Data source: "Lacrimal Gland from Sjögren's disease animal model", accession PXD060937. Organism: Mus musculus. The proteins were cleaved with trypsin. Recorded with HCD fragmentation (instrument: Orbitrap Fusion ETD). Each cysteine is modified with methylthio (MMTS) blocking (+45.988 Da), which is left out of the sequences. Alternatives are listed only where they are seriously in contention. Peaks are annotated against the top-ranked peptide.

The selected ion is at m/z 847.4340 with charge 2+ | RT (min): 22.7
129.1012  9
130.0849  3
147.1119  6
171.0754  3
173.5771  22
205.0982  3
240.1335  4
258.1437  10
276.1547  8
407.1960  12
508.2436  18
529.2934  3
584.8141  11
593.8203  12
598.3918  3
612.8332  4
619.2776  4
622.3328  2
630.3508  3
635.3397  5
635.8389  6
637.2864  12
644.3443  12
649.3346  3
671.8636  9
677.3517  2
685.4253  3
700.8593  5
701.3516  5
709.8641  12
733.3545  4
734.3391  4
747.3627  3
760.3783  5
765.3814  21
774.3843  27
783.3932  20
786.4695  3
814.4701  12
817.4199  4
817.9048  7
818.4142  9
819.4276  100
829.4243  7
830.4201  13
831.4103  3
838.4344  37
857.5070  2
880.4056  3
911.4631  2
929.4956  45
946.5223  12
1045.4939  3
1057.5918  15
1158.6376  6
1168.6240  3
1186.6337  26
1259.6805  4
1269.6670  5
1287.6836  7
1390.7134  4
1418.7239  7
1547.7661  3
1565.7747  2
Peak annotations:
| m/z | ion |
|---|---|
| 147.1119 | y1 |
| 276.1547 | y2 |
| 407.1960 | y3 |
| 508.2436 | y4 |
| 637.2864 | y5 |
| 765.3814 | y6 |
| 880.4056 | y7 |
| 598.3918 | b6 |
| 685.4253 | b7 |
| 814.4701 | b8 |
| 929.4956 | b9 |
| 1057.5918 | b10 |
| 529.2934 | b10^2 |
| 1186.6337 | b11 |
| 593.8203 | b11^2 |
| 1287.6836 | b12 |
| 644.3443 | b12^2 |
| 1418.7239 | b13 |
| 709.8641 | b13^2 |
| 1547.7661 | b14 |
| 774.3843 | b14^2 |
| 129.1012 | y1-18 |
| 130.0849 | y1-17 |
| 258.1437 | y2-18 |
| 619.2776 | y5-18 |
| 1168.6240 | b11-18 |
| 584.8141 | b11-18^2 |
| 1269.6670 | b12-18 |
| 635.3397 | b12-18^2 |
| 700.8593 | b13-18^2 |
| 701.3516 | b13-17^2 |
| 786.4695 | a8 |
| 1158.6376 | a11 |
| 1259.6805 | a12 |
| 838.4344 | precursor-18^2 |
| 635.8389 | b12-18^2 isotope |
First choice: LGGK[Trimethyl]LSSEDKETMEK
Reliability: 0.80